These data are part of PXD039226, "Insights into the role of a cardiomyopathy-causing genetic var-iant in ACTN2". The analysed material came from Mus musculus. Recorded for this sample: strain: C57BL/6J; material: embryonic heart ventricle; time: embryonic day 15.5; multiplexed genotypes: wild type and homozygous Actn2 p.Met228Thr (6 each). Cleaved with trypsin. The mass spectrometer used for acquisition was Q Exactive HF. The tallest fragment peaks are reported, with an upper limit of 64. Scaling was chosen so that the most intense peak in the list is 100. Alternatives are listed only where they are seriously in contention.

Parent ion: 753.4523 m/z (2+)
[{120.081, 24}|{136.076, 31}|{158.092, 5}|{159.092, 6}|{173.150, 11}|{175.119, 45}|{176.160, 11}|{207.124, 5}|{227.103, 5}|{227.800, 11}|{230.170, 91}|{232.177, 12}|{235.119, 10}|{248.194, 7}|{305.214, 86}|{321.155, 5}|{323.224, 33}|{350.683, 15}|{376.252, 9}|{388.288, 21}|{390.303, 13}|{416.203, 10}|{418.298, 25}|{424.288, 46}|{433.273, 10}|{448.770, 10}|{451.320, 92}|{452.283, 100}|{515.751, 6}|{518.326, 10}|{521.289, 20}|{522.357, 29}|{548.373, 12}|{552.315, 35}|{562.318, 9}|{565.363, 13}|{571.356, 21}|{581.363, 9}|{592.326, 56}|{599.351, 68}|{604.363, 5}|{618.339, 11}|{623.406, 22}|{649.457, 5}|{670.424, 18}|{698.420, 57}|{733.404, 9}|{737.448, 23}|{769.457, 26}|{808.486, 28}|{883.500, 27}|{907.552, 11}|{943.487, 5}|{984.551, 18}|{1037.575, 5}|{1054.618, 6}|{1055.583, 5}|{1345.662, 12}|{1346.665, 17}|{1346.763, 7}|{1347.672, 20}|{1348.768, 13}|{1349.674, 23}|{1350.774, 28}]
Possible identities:
- (tmtpro)-FFVANTAK(tmtpro) - near certain
Modified residues: a TMTpro tag on the N-terminus and a TMTpro tag on K8 | Calculated mass: 1504.8899 Da | Explained intensity: 49% | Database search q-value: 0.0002 | Protein: Succinate--CoA ligase [GDP-forming] subunit beta, mitochondrial (Suclg2, Q9Z2I8) | Protein's organism: Mus musculus | Order not fixed by the main ion series: none
Peak identities:
y1 451.320
y2 522.357
y3 623.406
y4 737.448
y5 808.486
y6 907.552
y7 1054.618
b1 452.283
b2 599.351
b3 698.420
b4 769.457
b5 883.500
b6 984.551
b7 1055.583
b7-H2O 1037.575
a1 424.288
a2 571.356
a3 670.424
Imm-F 120.081
whole tag 305.214